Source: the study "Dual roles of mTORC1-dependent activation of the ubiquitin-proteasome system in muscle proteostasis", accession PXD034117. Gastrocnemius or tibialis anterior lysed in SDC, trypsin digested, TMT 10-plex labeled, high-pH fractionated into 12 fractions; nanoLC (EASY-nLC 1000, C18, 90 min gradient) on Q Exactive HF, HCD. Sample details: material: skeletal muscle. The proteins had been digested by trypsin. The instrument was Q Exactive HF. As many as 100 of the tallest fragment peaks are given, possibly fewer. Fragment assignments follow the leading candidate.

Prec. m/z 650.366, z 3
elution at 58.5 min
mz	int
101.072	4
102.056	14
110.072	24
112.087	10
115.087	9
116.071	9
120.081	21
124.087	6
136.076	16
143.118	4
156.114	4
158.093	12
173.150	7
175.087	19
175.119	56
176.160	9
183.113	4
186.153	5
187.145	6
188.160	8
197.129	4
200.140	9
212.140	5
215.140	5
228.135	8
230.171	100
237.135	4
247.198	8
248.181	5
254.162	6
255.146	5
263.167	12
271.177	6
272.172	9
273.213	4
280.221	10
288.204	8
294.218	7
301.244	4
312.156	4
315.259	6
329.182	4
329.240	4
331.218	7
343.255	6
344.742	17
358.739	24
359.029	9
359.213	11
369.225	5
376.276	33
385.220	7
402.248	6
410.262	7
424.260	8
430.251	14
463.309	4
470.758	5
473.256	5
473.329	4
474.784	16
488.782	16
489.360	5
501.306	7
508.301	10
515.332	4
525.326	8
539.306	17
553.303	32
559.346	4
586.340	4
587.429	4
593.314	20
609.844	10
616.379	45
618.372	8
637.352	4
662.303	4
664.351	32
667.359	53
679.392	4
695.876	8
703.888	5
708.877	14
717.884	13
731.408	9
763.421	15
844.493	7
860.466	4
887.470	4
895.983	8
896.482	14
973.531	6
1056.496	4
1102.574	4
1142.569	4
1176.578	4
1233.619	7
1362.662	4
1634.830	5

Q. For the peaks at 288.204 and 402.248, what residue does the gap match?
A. Gap 114.044: asparagine (N), residue mass 114.043.

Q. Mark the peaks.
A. 102.06 -> immonium E, 112.09 -> immonium R-NH3, 158.09 -> y1-NH3, 175.12 -> y1, 230.17 -> tag ion, 271.18 -> y2-NH3, 288.20 -> y2, 294.22 -> b1^2+, 329.18 -> int(TLN), 358.74 -> b2^2+, 385.22 -> y3-NH3, 402.25 -> y3, 424.26 -> b3^2+, 488.78 -> b4^2+, 515.33 -> y4, 553.30 -> b5^2+, 587.43 -> b1, 609.84 -> b6^2+, 616.38 -> y5, 667.36 -> b7^2+, 708.88 -> b8-H2O^2+, 717.88 -> b8^2+, 731.41 -> y6, 844.49 -> y7, 973.53 -> y8, 1102.57 -> y9, 1233.62 -> y10, 1362.66 -> y11

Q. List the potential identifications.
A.
1. [TMT6plex]-K[TMT6plex]EMEELDTLNIR [99%]

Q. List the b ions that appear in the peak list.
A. b1, b2, b3, b4, b5, b6, b7 and b8.